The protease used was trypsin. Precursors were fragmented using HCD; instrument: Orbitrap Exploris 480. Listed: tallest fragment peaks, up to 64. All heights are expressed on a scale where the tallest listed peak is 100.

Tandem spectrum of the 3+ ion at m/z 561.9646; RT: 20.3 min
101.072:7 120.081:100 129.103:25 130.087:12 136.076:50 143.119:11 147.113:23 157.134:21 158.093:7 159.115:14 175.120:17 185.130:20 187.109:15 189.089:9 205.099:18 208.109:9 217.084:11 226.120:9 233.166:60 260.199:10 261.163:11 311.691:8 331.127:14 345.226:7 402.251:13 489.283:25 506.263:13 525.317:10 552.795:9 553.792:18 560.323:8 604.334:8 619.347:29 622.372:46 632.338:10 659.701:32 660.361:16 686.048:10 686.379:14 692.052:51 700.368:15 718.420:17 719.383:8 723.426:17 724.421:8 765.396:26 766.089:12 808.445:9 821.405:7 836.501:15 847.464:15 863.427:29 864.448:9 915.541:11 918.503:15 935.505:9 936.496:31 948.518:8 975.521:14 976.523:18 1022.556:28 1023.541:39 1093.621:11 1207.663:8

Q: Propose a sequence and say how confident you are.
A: FLSENAGELTPHQLK 0.99

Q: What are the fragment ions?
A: 101.072 = Q immonium, 120.081 = F immonium, 129.103 = y1-18, 130.087 = y1-17, 147.113 = y1, 233.166 = a2, 260.199 = y2, 261.163 = b2, 311.691 = y5^2, 331.127 = int. SEN, 525.317 = y4, 604.334 = y11^2, 622.372 = y5, 723.426 = y6, 836.501 = y7, 948.518 = y8-17, 1022.556 = y9, 1093.621 = y10, 1207.663 = y11
Another precursor seems to contribute: FGAEVLETTR/2 at m/z 561.80, with 175.120 = y1, 205.099 = b2, 506.263 = y4, 619.347 = y5, 718.420 = y6, 847.464 = y7, 918.503 = y8, 975.521 = y9